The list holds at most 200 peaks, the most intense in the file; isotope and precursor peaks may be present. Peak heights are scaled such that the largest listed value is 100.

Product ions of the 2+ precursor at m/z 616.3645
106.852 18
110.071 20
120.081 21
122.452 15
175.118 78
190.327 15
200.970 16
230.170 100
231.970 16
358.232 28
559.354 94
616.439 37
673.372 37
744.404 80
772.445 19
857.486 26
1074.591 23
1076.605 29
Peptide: (+229.16)-QSLDALLSR
Confidence in the match: 99%
Molecular formula: C50[13C]4H95N14[15N]O17 | Calculated mass: 1230.7135 Da | Mass error: +0.8 ppm | Intensity explained: 66% | Bond coverage: 5 of 8 | From protein: Receptor-interacting serine/threonine-protein kinase 2 (RIPK2, O43353) | Taxon: Homo sapiens | Cleavage: one end was not made by the enzyme
Explained peaks: 175.118 y1, 230.170 whole tag, 358.232 b1, 559.354 y5, 673.372 b4, 744.404 b5, 857.486 b6

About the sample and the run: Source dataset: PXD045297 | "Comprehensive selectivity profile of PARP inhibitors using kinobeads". Sample species: Homo sapiens. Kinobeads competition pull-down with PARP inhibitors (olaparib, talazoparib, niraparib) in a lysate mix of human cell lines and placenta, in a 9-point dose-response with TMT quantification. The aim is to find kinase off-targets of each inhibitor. Lysate mix (HEK293, K-562, placenta, HepG2) incubated with kinobeads and inhibitor dose series (30 uM start, 5-fold dilution); TMT labelled, no offline fractionation, Orbitrap LC-MS/MS. Recorded for this sample: material: lysate mix of HEK293, K-562, HepG2 cells and placenta; method: kinobeads pull-down, TMT labelled. The protein sample was treated with trypsin for digestion.